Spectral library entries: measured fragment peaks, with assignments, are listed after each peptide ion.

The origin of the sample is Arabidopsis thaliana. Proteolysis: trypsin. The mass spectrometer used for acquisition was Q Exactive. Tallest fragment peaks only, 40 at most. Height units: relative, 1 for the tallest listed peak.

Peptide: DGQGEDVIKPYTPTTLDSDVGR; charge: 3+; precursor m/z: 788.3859
```text
(362.173, 0.06) <int(PYT)>
(401.171, 0.08) <int(GEDV)>
(490.274, 0.09)
(533.268, 0.18) <y5>
(602.210, 0.04) <b6>
(648.298, 0.26) <y6>
(683.258, 0.07) <b7-18>
(701.276, 0.06) <b7>
(709.362, 0.05)
(711.358, 0.05) <y13^2+>
(748.325, 0.04)
(761.385, 0.18) <y7>
(766.390, 0.06) <y14-18^2+>
(775.404, 0.18) <y14^2+>
(779.397, 0.07)
(796.354, 0.04) <b8-18>
(814.358, 0.05) <b8>
(817.456, 0.03)
(830.413, 0.06)
(840.406, 0.04)
(862.431, 0.28) <y8>
(929.971, 0.04) <y17-18^2+>
(939.486, 0.03)
(963.475, 0.24) <y9>
(966.512, 0.04)
(1002.493, 0.06)
(1023.498, 0.06) <y19-17^2+>
(1032.022, 0.21) <y19^2+>
(1042.515, 0.10) <y10-18>
(1060.531, 0.73) <y10>
(1073.490, 0.06)
(1079.588, 0.05)
(1139.521, 0.04)
(1161.573, 0.12) <y11>
(1286.606, 0.04) <b12-17>
(1303.617, 0.11) <b12>
(1324.639, 0.08) <y12>
(1403.684, 0.15) <y13-18>
(1421.694, 1.00) <y13>
(1549.778, 0.07) <y14>
```
Confidence: 99%

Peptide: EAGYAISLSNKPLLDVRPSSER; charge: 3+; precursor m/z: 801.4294
```text
(375.178, 0.05)
(403.170, 0.06)
(415.731, 0.19) <y7^2+>
(421.179, 0.03) <b4>
(464.217, 0.03) <a5>
(474.209, 0.05)
(492.214, 0.05) <b5>
(497.300, 0.02)
(575.287, 0.05) <y5>
(600.003, 0.04)
(634.853, 0.11) <y11^2+>
(637.699, 0.03)
(656.333, 0.02)
(661.375, 0.07)
(674.328, 0.03)
(698.897, 0.06) <y12^2+>
(715.724, 0.04) <y19^3+>
(734.741, 0.08) <y20^3+>
(755.918, 0.09) <y13^2+>
(790.427, 0.03) <y14-18^2+>
(795.428, 0.14) <p-18^3+>
(799.435, 0.35) <y14^2+>
(830.451, 0.17) <y7>
(855.978, 0.24) <y15^2+>
(890.490, 0.09) <y16-18^2+>
(899.498, 1.00) <y16^2+>
(947.031, 0.06) <y17-18^2+>
(956.039, 0.52) <y17^2+>
(968.545, 0.05)
(982.548, 0.05) <y18-18^2+>
(991.559, 0.48) <y18^2+>
(1056.491, 0.05)
(1073.090, 0.03) <y19^2+>
(1081.631, 0.03)
(1101.601, 0.12) <y20^2+>
(1152.669, 0.02)
(1219.562, 0.07)
(1251.677, 0.08) <y11-17>
(1268.709, 0.03) <y11>
(1572.835, 0.10) <b15>
```
Confidence: 99%